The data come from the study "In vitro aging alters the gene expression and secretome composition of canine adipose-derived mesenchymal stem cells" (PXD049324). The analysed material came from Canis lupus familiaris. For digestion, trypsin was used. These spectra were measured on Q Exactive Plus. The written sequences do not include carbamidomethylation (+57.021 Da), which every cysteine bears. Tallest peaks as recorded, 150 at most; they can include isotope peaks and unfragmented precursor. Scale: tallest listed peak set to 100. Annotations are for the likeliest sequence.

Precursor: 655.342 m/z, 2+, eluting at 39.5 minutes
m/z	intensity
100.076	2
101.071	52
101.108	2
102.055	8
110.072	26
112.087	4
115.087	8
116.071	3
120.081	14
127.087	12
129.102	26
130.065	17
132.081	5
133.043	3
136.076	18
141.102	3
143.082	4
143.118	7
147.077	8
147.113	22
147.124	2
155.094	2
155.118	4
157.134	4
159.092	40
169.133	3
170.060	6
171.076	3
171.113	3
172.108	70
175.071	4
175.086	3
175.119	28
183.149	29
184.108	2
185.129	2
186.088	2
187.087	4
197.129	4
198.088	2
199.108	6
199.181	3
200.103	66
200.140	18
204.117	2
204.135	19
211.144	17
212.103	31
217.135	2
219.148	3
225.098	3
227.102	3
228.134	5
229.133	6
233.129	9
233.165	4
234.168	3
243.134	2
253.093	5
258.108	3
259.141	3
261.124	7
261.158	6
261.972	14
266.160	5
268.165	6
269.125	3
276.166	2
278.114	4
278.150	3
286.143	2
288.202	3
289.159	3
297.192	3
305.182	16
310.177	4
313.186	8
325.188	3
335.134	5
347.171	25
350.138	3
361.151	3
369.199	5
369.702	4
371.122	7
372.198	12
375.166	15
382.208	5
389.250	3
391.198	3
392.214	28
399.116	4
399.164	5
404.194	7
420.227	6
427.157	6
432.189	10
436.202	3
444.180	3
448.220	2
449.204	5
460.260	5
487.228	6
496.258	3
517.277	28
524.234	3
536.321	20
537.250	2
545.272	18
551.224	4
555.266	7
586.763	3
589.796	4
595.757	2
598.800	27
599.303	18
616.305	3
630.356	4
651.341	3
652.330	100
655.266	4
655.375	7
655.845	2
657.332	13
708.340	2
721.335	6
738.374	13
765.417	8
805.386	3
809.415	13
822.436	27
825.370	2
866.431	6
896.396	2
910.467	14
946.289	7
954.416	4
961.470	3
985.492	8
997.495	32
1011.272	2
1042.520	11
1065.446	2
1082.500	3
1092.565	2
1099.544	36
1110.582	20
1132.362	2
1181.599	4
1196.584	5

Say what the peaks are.
K immonium (101.108), y1-H2O+ (129.102), Y immonium (136.076), y1+ (147.113), a2+ (183.149), y2+ (204.135), b2+ (211.144), int PGG (212.103), b3+ (268.165), int GGY (278.114), a4+ (297.192), y3+ (305.182), b4+ (325.188), int GGYG (335.134), int PGGY (375.166), int GYGL (391.198), y4+ (392.214), int PGGYG (432.189), int PYST (449.204), a6+ (517.277), b6+ (545.272), y12-H2O++ (589.796), y12++ (598.800), y12++ iso1 (599.303), y6+ (652.330), y7+ (765.417), y8+ (822.436), y9+ (985.492), y10+ (1042.520), y11+ (1099.544), y12+ (1196.584)

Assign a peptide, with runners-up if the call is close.
LPGGYGLPYSTGK
Chance of being right: 0.99

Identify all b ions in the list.
b2, b3, b4 and b6.

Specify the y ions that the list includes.
y1, y2, y3, y4, y6, y7, y8, y9, y10, y11 and y12.

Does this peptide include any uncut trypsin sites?
None.

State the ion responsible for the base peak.
m/z 652.330 is labelled y6+, which refers to the last 6 residues (PYSTGK), charge 1+.